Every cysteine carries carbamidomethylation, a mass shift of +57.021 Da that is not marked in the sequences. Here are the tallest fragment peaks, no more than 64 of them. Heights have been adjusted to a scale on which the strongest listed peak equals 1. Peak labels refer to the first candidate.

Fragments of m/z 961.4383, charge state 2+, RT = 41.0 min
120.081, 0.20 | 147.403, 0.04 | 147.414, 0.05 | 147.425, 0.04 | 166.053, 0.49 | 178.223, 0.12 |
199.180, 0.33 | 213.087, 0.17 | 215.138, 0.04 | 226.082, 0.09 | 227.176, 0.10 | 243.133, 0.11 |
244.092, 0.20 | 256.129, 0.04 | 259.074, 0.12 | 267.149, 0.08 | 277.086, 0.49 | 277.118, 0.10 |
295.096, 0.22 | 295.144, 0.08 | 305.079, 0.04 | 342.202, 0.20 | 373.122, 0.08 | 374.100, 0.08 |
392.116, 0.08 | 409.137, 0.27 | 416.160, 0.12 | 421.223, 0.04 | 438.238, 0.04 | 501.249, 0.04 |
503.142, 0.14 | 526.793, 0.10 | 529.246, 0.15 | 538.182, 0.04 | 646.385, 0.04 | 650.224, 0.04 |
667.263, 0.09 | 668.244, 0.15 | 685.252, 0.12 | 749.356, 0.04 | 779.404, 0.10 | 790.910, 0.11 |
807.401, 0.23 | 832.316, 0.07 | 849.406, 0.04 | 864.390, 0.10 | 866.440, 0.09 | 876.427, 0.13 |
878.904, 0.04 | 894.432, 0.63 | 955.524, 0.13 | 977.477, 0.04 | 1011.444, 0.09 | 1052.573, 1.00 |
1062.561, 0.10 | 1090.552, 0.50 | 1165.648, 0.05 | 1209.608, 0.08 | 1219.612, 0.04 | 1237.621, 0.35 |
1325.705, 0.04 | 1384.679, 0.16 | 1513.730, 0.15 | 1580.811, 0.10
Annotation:
y1 +M[Oxidation] 166.053
y2 +E 295.096
y3 +N 409.137
y4 +E 538.182
y5 +F 685.252
y6 +F 832.316
b2 +II 227.176
b3 +D 342.202
b7 807.401
b8 +S 894.432
b10 +PV 1090.552
b11 +F 1237.621
b12 +F 1384.679
b13 +E 1513.730
b15^2+ +NE 878.904
y2-18 277.086
y3-17 392.116
b8-18 876.427
b11-18 1219.612
a2 199.180
a7 779.404
a8 866.440
a10 1062.561
EN-18 internal 226.082
EN internal 244.092
FF-28 internal 267.149
FE internal 277.118
FF internal 295.144
HSPV internal 421.223
imm(F) 120.081
Suggested sequence: IIDVNDHSPVFFENEM[Oxidation] (0.99)
Modifications: oxidation on M16 | Molecular formula: C85H124N20O29S | Explained intensity: 61% | Cleavages seen: 10 of 15 | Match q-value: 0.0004 | Precursor neutral mass: 1920.862 Da | Specificity: one end was not made by the enzyme

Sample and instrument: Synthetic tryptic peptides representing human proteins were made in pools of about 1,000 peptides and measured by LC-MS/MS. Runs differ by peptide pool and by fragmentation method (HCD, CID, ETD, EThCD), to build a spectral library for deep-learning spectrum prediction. Sample details: run type: standard; material: synthetic tryptic peptide pool. How were the spectra acquired? On Orbitrap Fusion ETD, using HCD. Sample: chemically synthesised peptides.